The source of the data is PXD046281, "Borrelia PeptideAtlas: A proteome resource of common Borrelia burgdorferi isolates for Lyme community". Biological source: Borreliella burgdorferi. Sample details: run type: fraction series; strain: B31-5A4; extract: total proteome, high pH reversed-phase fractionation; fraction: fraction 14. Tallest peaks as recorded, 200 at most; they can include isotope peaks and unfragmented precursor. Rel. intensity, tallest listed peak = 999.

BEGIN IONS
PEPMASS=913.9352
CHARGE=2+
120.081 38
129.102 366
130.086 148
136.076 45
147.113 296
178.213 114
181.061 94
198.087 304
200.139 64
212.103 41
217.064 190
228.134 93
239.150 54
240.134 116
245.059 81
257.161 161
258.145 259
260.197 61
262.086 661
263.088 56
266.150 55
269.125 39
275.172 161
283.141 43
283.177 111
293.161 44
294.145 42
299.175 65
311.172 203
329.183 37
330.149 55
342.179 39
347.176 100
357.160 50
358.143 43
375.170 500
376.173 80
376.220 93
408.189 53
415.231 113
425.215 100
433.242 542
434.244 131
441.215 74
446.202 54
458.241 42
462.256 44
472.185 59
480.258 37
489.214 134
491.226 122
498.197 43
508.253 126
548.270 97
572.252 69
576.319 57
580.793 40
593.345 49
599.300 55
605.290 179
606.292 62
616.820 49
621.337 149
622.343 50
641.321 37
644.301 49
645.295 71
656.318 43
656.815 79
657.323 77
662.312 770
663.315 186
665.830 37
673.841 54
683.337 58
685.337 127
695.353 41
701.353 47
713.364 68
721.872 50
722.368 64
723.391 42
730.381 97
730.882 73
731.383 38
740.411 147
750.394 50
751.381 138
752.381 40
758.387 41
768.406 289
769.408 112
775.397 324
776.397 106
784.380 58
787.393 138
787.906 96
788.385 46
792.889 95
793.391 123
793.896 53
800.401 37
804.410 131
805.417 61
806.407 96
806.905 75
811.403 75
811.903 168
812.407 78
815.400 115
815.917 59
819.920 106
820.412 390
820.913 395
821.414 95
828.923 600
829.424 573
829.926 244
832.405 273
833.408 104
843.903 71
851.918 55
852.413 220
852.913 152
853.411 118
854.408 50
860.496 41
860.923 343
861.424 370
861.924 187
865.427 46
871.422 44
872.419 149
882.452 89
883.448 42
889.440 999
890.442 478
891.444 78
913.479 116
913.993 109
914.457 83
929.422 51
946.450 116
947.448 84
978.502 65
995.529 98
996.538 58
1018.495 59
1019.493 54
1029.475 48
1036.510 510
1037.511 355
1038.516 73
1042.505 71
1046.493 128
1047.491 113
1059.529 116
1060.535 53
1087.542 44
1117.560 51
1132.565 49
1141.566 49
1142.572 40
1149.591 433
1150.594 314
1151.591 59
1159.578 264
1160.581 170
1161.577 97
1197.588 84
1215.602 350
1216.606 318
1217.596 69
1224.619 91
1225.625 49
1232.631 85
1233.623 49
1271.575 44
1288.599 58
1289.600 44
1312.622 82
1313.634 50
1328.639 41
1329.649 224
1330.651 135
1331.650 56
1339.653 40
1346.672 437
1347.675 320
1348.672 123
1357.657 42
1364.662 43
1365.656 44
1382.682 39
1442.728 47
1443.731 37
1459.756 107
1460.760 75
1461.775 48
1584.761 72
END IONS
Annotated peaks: y(1)+ +K at 147.113; y(2)+ +Q at 275.172; y(3)+ +T at 376.220; y(4)+ +G at 433.242; y(5)+ +D at 548.270; y(6)+ +G at 605.290; y(7)+ +G at 662.312; y(8)+ +I at 775.397; y(9)+ +N at 889.440; y(10)+ +F at 1036.510; y(11)+ +I at 1149.591; y(1)-H2O+ at 129.102; y(1)-NH3+ at 130.086; y(2)-H2O+ at 257.161; y(2)-NH3+ at 258.145; y(4)-H2O+ at 415.231; y(7)-H2O+ at 644.301; y(9)-H2O+ at 871.422; y(9)-NH3+ at 872.419; y(10)-H2O+ at 1018.495; y(11)-NH3+ at 1132.565; y(12)-CH4SO+ at 1232.631; y(13)-CH4SO+ at 1346.672; y(14)-CH4SO+ at 1459.756; b(11)-CH4SO+ at 1215.602; IGG internal at 228.134; NIN internal at 342.179; INM[+15.9949] internal at 375.170; NINM[+15.9949] internal at 489.214; immonium F at 120.081; INM[+15.9949] internal iso1 at 376.173; y(4)+ iso1 at 434.244; y(6)+ iso1 at 606.292; y(7)+ iso1 at 663.315; y(8)+ iso1 at 776.397; y(9)+ iso1 at 890.442; y(9)+ iso2 at 891.444; y(10)-H2O+ iso1 at 1019.493; y(10)+ iso1 at 1037.511; y(10)+ iso2 at 1038.516; y(11)+ iso1 at 1150.594; y(11)+ iso2 at 1151.591; b(11)-CH4SO+ iso1 at 1216.606; b(11)-CH4SO+ iso2 at 1217.596; y(12)-CH4SO+ iso1 at 1233.623; y(13)-CH4SO+ iso1 at 1347.675; y(13)-CH4SO+ iso2 at 1348.672; y(14)-CH4SO+ iso1 at 1460.760; y(14)-CH4SO+ iso2 at 1461.775
Interpretation: [+42.0106]-M[+15.9949]NINM[+15.9949]IFNIGGDGTQK [90%]
Mods: acetylation on the N-terminus, oxidation on M1 and oxidation on M5
Molecular formula: C76H123N21O27S2
Theoretical neutral mass: 1825.8339 Da
Error: +12.0 ppm
Matched intensity: 41%
Precursor neutral mass: 1825.856 Da